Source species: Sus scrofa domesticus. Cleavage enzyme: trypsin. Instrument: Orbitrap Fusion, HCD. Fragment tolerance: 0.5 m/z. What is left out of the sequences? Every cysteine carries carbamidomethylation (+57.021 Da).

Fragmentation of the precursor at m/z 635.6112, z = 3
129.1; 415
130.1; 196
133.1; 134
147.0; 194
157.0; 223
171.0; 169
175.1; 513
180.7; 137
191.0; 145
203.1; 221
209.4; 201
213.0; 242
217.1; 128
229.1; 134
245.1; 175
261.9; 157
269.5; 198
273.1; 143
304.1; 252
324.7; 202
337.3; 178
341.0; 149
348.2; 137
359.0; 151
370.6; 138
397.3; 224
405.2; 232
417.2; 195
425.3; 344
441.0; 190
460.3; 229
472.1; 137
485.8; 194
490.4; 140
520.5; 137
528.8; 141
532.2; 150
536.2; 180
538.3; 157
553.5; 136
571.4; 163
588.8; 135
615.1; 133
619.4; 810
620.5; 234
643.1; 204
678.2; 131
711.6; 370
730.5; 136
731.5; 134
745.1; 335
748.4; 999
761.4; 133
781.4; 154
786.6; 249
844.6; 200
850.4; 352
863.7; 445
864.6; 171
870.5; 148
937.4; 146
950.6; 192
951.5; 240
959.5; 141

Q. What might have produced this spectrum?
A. SEAHPATSSSSDESDLER 99%

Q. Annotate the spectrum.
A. y1 at 175.1; y3 2+ at 209.4; b2 at 217.1; b5 2+ at 261.9; y2 at 304.1; y3 at 417.2; b4 at 425.3; y4 at 532.2; y5 at 619.4; y5 isotope at 620.5; b15 2+ at 745.1; y6 at 748.4; b8 at 781.4; b9-H2O at 850.4; y7 at 863.7; y7 isotope at 864.6; y8 at 950.6